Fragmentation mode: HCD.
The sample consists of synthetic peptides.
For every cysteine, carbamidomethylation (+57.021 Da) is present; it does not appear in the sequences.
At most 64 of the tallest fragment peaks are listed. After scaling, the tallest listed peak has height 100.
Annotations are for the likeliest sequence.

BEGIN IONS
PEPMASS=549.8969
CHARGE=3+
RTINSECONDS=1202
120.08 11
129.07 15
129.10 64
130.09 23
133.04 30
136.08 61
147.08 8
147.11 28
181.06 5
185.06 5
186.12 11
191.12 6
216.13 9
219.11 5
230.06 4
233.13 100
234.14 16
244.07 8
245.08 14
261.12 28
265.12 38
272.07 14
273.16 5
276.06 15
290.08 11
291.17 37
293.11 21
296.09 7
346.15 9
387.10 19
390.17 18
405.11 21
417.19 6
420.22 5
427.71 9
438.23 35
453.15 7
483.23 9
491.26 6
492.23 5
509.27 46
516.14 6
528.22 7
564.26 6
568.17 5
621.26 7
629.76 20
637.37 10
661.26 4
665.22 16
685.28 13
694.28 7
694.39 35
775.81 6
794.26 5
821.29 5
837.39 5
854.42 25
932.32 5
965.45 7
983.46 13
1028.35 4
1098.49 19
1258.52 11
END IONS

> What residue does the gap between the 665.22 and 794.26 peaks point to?
Here the gap is 129.04, a match for glutamate (E) with its residue mass of 129.04.

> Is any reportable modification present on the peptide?
No modification to report.

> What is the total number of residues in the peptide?
Length: 14 residues.

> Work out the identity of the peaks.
[(147.11, "y1 +K"), (234.14, "y2 +S"), (291.17, "y3 +G"), (438.23, "y4 +F"), (509.27, "y5 +A"), (637.37, "y6 +K"), (694.39, "y7 +G"), (854.42, "y8 +C"), (427.71, "y8(2+)"), (983.46, "y9 +E"), (492.23, "y9(2+)"), (1098.49, "y10 +D"), (1258.52, "y11 +C"), (629.76, "y11(2+)"), (694.28, "y12(2+) +E"), (775.81, "y13(2+) +Y"), (261.12, "b2 +PY"), (390.17, "b3 +E"), (665.22, "b5 +CD"), (794.26, "b6 +E"), (129.10, "y1-H2O"), (130.09, "y1-NH3"), (216.13, "y2-H2O"), (273.16, "y3-H2O"), (420.22, "y4-H2O"), (491.26, "y5-H2O"), (837.39, "y8-NH3"), (965.45, "y9-H2O"), (483.23, "y9-H2O(2+)"), (685.28, "y12-H2O(2+)"), (233.13, "a2"), (186.12, "int. GK"), (191.12, "int. AF-CO"), (219.11, "int. AF"), (245.08, "int. DE"), (265.12, "int. YE-CO"), (272.07, "int. EC-H2O"), (276.06, "int. CD"), (290.08, "int. EC"), (293.11, "int. YE"), (346.15, "int. CGK"), (387.10, "int. ECD-H2O"), (405.11, "int. ECD"), (417.19, "int. CGKA"), (453.15, "int. YEC"), (568.17, "int. YECD"), (120.08, "imm F"), (133.04, "imm C(cam)"), (136.08, "imm Y")]

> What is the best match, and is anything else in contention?
PYECDECGKAFGSK - confident, 99%

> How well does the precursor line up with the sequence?
The calculated m/z equals 549.8974; accordingly, the error equals -1.0 ppm.